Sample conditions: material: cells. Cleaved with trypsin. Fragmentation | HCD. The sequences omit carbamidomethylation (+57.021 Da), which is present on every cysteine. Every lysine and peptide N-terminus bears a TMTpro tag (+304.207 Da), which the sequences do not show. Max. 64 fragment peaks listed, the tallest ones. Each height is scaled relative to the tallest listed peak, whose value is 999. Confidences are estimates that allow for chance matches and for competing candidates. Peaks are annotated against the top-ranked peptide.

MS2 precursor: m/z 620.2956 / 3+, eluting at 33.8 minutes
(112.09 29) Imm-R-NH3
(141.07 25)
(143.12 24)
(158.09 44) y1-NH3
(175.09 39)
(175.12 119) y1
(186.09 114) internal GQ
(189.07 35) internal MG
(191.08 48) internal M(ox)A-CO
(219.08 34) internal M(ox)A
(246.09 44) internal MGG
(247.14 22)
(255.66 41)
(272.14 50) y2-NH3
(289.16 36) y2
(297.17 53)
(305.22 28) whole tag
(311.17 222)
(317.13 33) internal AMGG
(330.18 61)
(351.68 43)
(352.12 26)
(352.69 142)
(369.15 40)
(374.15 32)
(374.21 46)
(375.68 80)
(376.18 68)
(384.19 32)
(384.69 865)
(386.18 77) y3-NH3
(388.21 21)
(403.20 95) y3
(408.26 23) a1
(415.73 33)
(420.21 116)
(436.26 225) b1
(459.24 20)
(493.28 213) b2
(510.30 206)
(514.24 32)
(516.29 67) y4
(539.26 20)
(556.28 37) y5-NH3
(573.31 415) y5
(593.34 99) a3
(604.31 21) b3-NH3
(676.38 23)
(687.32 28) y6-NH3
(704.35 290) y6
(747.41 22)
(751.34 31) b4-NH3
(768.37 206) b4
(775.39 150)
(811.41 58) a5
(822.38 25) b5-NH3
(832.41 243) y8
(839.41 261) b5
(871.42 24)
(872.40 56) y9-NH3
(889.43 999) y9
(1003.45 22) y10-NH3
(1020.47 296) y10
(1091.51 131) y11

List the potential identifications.
MGQM(ox)AMGGAMGINNR
Match confidence: near certain, 99%
Other candidates: n/a

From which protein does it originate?
Non-POU domain-containing octamer-binding protein (NONO, Q15233), residues 384 to 398.

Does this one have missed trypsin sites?
Missed sites: 0.